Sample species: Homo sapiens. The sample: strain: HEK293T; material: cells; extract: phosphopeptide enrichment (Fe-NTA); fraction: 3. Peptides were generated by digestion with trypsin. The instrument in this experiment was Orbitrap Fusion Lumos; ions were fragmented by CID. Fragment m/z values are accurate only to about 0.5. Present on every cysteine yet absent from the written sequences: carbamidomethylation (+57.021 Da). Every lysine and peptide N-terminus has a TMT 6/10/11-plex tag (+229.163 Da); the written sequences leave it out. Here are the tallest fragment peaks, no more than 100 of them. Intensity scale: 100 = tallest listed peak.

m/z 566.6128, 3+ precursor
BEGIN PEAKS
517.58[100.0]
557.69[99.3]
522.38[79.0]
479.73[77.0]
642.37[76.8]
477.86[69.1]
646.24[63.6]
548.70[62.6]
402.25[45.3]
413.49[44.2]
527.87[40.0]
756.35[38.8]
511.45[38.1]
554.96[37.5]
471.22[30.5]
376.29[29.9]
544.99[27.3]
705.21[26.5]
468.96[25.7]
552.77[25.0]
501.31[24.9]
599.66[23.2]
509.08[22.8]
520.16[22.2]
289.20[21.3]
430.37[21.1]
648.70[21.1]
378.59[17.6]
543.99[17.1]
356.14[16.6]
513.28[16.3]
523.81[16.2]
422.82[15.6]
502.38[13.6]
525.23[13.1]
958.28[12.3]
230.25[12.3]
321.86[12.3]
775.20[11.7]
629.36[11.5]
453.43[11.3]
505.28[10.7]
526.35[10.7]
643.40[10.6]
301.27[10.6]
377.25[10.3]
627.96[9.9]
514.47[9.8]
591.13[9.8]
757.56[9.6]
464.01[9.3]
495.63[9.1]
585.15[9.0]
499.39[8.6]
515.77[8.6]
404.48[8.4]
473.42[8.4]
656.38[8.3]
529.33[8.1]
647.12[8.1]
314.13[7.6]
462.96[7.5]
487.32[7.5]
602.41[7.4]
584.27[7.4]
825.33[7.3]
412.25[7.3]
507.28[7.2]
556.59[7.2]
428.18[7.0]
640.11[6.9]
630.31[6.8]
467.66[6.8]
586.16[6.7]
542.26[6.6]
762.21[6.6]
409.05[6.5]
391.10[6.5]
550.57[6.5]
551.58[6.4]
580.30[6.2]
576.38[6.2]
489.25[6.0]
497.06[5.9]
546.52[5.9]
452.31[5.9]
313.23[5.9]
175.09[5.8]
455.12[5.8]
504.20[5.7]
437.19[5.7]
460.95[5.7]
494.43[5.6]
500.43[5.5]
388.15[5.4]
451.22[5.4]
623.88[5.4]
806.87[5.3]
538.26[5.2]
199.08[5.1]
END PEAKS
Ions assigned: 175.09 -> y1; 289.20 -> y2; 388.15 -> y6²⁺; 402.25 -> y3 or a2; 412.25 -> b2-H2O; 413.49 -> b6-H3PO4²⁺; 422.82 -> y7-H3PO4²⁺; 430.37 -> b2; 453.43 -> b6-H2O²⁺; 477.86 -> b7-H3PO4²⁺; 479.73 -> y8-H3PO4²⁺; 501.31 -> a3; 513.28 -> y4-H2O; 529.33 -> b3; 584.27 -> b8²⁺; 585.15 -> y9²⁺; 599.66 -> b9-H3PO4²⁺; 629.36 -> y11-H3PO4²⁺ or y5-NH3; 642.37 -> b4; 643.40 -> b4 iso1; 646.24 -> y5; 647.12 -> y5 iso1; 648.70 -> b9²⁺; 656.38 -> b10-H3PO4²⁺; 705.21 -> b10²⁺; 756.35 -> b5; 775.20 -> y6
Proposed sequence: LSVLNS[Phospho]EDELNR, 99%
Modifications: phosphorylation on S6
Calculated monoisotopic mass: 1696.8236 Da
Precursor error: -4.1 ppm
Intensity explained: 38%
Observed mass: 1696.817 Da
Order taken from the database: L1-S2